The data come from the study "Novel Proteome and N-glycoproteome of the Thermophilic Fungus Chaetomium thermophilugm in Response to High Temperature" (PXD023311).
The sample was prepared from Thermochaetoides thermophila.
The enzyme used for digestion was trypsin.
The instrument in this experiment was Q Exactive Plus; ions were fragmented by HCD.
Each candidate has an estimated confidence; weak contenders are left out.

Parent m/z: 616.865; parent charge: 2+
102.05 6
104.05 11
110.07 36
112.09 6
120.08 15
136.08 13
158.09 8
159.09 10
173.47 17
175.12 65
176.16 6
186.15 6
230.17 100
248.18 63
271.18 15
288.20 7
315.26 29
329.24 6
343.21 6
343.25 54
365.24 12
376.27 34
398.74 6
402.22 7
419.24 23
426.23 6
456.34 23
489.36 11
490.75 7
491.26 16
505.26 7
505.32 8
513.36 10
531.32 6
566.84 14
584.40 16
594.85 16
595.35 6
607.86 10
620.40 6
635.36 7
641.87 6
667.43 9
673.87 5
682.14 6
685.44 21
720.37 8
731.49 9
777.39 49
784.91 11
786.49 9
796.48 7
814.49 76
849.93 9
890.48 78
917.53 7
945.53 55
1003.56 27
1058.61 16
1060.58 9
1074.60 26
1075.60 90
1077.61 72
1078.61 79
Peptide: [TMT6plex]-LIGATEMIR
Estimated confidence: 0.99
Other contenders: -
Modified residues: a TMT 6/10/11-plex tag on the N-terminus | Formula: C51[13C]4H98N13[15N]O15S | Calculated monoisotopic mass: 1231.7161 Da | Backbone bonds with an ion: 8 of 8 | Protein: Vacuolar protein sorting-associated protein 51 homolog (CTHT_0016930, G0S2E3) | Measured neutral mass: 1231.715 Da | Order taken from the database: none
Assignments: 230.17 whole tag | 890.48 y8 | 814.49 b6 | 175.12 y1 | 945.53 b7 | 343.25 b1 | 777.39 y7 | 315.26 a1 | 419.24 y3 | 456.34 b2 | 685.44 b5 | 584.40 b4 | 1058.61 b8 | 271.18 y2-NH3 | 104.05 immonium M | 607.86 p-H2O^2+ | 513.36 b3 | 667.43 b5-H2O | 786.49 a6 | 720.37 y6 | 158.09 y1-NH3 | 402.22 y3-NH3 | 917.53 a7 | 288.20 y2 | 102.05 immonium E | 112.09 immonium R-NH3